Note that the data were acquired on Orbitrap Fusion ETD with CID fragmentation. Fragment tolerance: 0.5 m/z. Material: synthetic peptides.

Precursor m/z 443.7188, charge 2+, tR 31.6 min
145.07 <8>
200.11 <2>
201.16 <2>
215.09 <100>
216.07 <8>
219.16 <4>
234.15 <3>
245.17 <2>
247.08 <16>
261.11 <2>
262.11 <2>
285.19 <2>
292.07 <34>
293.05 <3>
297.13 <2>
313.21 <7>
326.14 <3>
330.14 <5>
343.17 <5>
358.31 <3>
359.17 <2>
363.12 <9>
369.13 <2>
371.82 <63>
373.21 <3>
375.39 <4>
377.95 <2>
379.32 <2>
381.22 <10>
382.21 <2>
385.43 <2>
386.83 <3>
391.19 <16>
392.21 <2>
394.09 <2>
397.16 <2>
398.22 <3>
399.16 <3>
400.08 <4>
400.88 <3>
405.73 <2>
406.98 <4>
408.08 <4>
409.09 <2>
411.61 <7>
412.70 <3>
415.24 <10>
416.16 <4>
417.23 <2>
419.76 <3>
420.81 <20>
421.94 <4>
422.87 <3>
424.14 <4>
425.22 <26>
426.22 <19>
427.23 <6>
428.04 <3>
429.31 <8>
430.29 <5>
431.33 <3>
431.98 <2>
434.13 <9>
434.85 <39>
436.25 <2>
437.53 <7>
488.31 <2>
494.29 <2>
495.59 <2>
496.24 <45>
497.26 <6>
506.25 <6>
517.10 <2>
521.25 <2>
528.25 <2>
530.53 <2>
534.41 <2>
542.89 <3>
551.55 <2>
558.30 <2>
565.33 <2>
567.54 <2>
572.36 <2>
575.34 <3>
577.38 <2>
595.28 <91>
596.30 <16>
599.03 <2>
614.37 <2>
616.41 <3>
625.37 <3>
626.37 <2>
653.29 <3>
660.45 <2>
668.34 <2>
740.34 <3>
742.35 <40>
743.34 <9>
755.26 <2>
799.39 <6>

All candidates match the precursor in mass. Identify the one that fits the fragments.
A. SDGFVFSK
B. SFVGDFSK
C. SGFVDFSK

Choose C, SGFVDFSK. Matches (b and y ions) = 9 for A, 9 for B and 14 for C.

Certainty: 99%
Assigned peaks: {"145.07": "b2", "234.15": "y2", "292.07": "b3", "371.82": "y6^2", "373.21": "b4-H2O", "381.22": "y3", "382.21": "y3 iso1", "391.19": "b4", "392.21": "b4 iso1", "434.85": "precursor-H2O^2", "496.24": "y4", "497.26": "y4 iso1", "506.25": "b5", "595.28": "y5", "596.30": "y5 iso1", "653.29": "b6", "740.34": "b7", "742.35": "y6", "743.34": "y6 iso1", "799.39": "y7"}